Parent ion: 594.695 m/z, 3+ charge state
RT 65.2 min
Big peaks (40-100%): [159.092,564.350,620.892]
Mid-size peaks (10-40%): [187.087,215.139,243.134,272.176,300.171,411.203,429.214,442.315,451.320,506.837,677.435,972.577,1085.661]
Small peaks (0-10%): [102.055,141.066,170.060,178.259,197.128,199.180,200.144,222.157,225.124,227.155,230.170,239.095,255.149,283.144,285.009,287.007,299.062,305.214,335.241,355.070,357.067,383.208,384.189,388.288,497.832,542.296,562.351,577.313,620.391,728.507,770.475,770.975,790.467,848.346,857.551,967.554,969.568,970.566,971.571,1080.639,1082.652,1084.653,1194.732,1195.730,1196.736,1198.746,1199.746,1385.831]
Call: ELWIIDEK[TMTpro]K[TMTpro]
Certainty: confident, 99%
Calculated mass: 1781.0584 Da
Backbone bonds with an ion: 7 of 8
Organism: Mus musculus
Observed mass: 1781.063 Da
Residues whose order the peaks leave open: E1-L2
Fragment matches: 102.055 [a1], 159.092 [imm W], 215.139 [a2], 225.124 [b2-H2O], 243.134 [b2], 272.176 [int. LW-CO], 300.171 [int. LW], 305.214 [tag ion], 411.203 [b3-H2O], 429.214 [b3], 442.315 [y2++], 451.320 [y1], 497.832 [y3-H2O++], 506.837 [y3++], 542.296 [b4], 562.351 [int. EK[TMTpro]], 564.350 [y4++], 620.892 [y5++], 677.435 [y6++], 770.475 [y7++], 770.975 [y7++ isotope], 790.467 [int. IDEK[TMTpro]]

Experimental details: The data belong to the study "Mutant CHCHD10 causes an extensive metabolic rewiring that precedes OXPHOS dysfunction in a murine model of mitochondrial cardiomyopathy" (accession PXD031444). This one is from Mus musculus. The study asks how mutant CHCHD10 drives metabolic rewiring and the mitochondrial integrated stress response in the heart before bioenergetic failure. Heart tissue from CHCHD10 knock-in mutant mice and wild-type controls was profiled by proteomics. Peptides were produced with trypsin as the protease. Tandem mass spectra were obtained on Orbitrap Fusion Lumos by means of HCD fragmentation.